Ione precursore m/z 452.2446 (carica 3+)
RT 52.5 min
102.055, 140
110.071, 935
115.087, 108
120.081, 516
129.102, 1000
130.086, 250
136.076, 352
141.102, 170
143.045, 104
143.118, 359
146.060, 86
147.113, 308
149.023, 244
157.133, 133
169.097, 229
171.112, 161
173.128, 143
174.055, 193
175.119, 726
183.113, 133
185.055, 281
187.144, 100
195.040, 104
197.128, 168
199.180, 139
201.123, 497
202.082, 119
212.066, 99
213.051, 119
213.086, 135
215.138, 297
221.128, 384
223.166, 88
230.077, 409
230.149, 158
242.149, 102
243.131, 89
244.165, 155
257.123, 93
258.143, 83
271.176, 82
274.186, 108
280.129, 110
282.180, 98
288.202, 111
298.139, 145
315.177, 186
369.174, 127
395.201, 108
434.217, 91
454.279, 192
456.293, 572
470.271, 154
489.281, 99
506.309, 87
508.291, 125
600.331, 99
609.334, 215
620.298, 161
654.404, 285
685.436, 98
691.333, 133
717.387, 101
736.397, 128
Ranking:
#1 LEIGPQEVADRK - tentative, 60%
Measured neutral mass: 1353.712 Da
Fragment annotation:
102.055, 140 imm(E)
110.071, 935 unassigned
115.087, 108 unassigned
120.081, 516 unassigned
129.102, 1000 y1-H2O
130.086, 250 y1-NH3
136.076, 352 unassigned
141.102, 170 unassigned
143.045, 104 unassigned
143.118, 359 unassigned
146.060, 86 unassigned
147.113, 308 y1
149.023, 244 unassigned
157.133, 133 unassigned
169.097, 229 unassigned
171.112, 161 unassigned
173.128, 143 unassigned
174.055, 193 unassigned
175.119, 726 unassigned
183.113, 133 unassigned
185.055, 281 unassigned
187.144, 100 unassigned
195.040, 104 unassigned
197.128, 168 unassigned
199.180, 139 unassigned
201.123, 497 unassigned
202.082, 119 unassigned
212.066, 99 unassigned
213.051, 119 unassigned
213.086, 135 unassigned
215.138, 297 a2
221.128, 384 unassigned
223.166, 88 unassigned
230.077, 409 unassigned
230.149, 158 unassigned
242.149, 102 unassigned
243.131, 89 b2
244.165, 155 unassigned
257.123, 93 unassigned
258.143, 83 unassigned
271.176, 82 unassigned
274.186, 108 unassigned
280.129, 110 unassigned
282.180, 98 unassigned
288.202, 111 unassigned
298.139, 145 unassigned
315.177, 186 unassigned
369.174, 127 unassigned
395.201, 108 unassigned
434.217, 91 unassigned
454.279, 192 unassigned
456.293, 572 unassigned
470.271, 154 unassigned
489.281, 99 y4
506.309, 87 unassigned
508.291, 125 unassigned
600.331, 99 unassigned
609.334, 215 unassigned
620.298, 161 unassigned
654.404, 285 unassigned
685.436, 98 unassigned
691.333, 133 unassigned
717.387, 101 y6
736.397, 128 unassigned

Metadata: The specimen is from Schistosoma mansoni. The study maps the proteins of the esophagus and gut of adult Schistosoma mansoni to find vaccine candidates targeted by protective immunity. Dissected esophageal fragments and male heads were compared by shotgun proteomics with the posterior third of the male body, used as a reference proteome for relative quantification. Conditions of this sample: material: male posterior third (back end); time: adult, 45 days after mouse infection; sex: male. Peptides were generated by digestion with trypsin.